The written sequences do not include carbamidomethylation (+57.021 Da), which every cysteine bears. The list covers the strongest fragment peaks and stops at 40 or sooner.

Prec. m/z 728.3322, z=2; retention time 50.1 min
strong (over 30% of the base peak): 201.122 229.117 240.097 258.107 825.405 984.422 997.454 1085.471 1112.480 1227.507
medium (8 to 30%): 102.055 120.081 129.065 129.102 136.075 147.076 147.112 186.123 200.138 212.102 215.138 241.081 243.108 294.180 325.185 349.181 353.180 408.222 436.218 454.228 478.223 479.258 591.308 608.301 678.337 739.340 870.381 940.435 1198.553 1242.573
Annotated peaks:
147.112: y1 +K
294.180: y2 +F
408.222: y3 +N
479.258: y4 +A
608.301: y5 +E
739.340: y6 +M
870.381: y7 +M
984.422: y8 +N
1085.471: y9 +T
1198.553: y10 +L
258.107: b2 +EQ
129.102: y1-H2O
240.097: b2-H2O
241.081: b2-NH3
353.180: b3-H2O
454.228: b4-H2O
102.055: a1
215.138: internal-LT
120.081: imm. F
Top hit: EQLTNMMEANFK
Confidence: high, 99%
PTMs: none
Precursor error: -2.4 ppm
Matched intensity: 46%
Bond coverage: 10 of 11
Protein match: Guanylate-binding protein 2-like (LOC116308679, A0A6P8JF70)
Protein positions: 578-589
Observed mass: 1454.650 Da
Apparently also in the isolation window: DLDDGDFSLESSR (2+), giving b2 229.117, y3 349.181, y4 478.223, y5 591.308, y6 678.337, y7 825.405, y8 940.435, y9 997.454, y10 1112.480, y11 1227.507

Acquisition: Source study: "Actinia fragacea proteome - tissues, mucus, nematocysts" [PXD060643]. The sample was taken from Actinia fragacea. Digestion of the proteins employed trypsin. Note that the data were acquired on Q Exactive HF with HCD fragmentation.